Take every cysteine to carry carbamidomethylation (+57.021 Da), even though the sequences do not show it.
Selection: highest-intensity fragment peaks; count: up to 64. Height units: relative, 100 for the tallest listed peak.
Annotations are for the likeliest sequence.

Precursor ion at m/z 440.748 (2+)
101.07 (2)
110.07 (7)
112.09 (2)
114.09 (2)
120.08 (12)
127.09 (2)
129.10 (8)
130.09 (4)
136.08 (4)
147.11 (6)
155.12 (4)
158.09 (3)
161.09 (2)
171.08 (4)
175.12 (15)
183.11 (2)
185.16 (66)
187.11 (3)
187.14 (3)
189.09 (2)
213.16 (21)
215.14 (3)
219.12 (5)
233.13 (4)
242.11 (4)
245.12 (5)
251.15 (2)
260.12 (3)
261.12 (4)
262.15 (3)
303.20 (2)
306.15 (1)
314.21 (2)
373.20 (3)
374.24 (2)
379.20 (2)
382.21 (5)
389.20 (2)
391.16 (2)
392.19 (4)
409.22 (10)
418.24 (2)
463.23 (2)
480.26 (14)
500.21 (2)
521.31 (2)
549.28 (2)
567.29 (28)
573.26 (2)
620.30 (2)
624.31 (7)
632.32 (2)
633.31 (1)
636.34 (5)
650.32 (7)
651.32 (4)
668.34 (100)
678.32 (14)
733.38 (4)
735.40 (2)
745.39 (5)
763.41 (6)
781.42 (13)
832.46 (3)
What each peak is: 112.09 [imm. R-NH3]; 120.08 [imm. F]; 158.09 [y1-NH3]; 161.09 [internal TS-CO]; 171.08 [internal TS-H2O]; 175.12 [y1]; 185.16 [a2]; 187.14 [internal LT-CO]; 189.09 [internal TS]; 213.16 [b2]; 215.14 [internal LT]; 242.11 [internal TSA-H2O]; 245.12 [y2-NH3]; 260.12 [internal TSA]; 262.15 [y2]; 306.15 [internal SAF]; 314.21 [b3]; 382.21 [y7-H2O++]; 392.19 [y3-NH3]; 409.22 [y3]; 463.23 [y4-NH3]; 480.26 [y4]; 549.28 [y5-H2O]; 567.29 [y5]; 650.32 [y6-H2O]; 668.34 [y6]; 763.41 [y7-H2O]; 781.42 [y7]
Likeliest peptide: VLTSAFSR, confident, 99%
Modified residues: none
Molecular formula: C39H65N11O12
Explained intensity: 73%
Protein match: N-terminal kinase-like protein (SCYL1, Q96KG9)
Protein's organism: Homo sapiens
Measured neutral mass: 879.481 Da
Looks chimeric with: M[Oxidation]VDFAGVK, 2+, precursor 441.72. Ions: 147.11 [y1]; 303.20 [y3]; 374.24 [y4]; 521.31 [y5]; 636.34 [y6]; 735.40 [y7]

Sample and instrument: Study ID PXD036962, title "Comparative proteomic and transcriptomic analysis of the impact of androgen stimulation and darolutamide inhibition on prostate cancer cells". The analysed material came from Homo sapiens. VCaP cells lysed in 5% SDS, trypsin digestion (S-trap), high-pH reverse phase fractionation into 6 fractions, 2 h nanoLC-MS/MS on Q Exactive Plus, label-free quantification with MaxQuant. Experimental condition: strain: VCaP; material: prostate cancer cell line. The protease here was trypsin. Instrument and fragmentation method: Q Exactive Plus, HCD.